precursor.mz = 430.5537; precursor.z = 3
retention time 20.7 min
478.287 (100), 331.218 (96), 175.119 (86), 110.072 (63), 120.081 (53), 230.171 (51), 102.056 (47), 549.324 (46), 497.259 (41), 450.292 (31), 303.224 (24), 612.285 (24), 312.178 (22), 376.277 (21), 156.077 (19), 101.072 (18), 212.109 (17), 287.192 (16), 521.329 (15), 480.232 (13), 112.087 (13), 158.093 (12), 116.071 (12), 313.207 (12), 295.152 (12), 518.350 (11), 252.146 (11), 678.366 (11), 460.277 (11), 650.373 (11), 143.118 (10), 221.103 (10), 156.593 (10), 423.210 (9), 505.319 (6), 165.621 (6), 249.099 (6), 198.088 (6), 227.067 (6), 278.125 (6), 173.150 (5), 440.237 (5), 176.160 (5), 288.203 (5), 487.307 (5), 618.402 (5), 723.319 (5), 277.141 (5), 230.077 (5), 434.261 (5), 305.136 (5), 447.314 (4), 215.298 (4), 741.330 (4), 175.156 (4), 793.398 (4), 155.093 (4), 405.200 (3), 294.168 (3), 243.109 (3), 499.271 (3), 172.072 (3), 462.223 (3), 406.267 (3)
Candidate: (+229.16)-TFAEDGQHR (confidence 99%)
PTMs: a TMT 6/10/11-plex tag on the N-terminus
Precursor error: +2.3 ppm
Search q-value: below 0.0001
Source protein: Transcription elongation factor, mitochondrial (Tefm, Q5SSK3)
Position in protein: 266-274
Observed mass: 1288.639 Da
Residues the ladder does not order: none
Fragment ions: 478.287 b2 | 331.218 b1 | 175.119 y1 | 110.072 imm. H | 120.081 imm. F | 230.171 cleaved tag | 102.056 imm. E | 549.324 b3 | 497.259 y4 | 450.292 a2 | 303.224 a1 | 612.285 y5 | 312.178 y2 | 101.072 imm. Q | 212.109 y3-NH3^2 | 521.329 a3 | 480.232 y4-NH3 | 112.087 imm. R-NH3 | 158.093 y1-NH3 | 295.152 y2-NH3 | 678.366 b4 | 460.277 b2-H2O | 650.373 a4 | 156.593 y2^2 | 423.210 y3-NH3 | 440.237 y3 | 723.319 y6-H2O | 741.330 y6 | 793.398 b5 | 294.168 y2-H2O

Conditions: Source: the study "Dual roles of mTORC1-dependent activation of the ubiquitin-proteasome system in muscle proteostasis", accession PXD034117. organism=Mus musculus. Experimental condition: material: skeletal muscle. The protease used was trypsin. The experiment used Q Exactive HF as its mass spectrometer.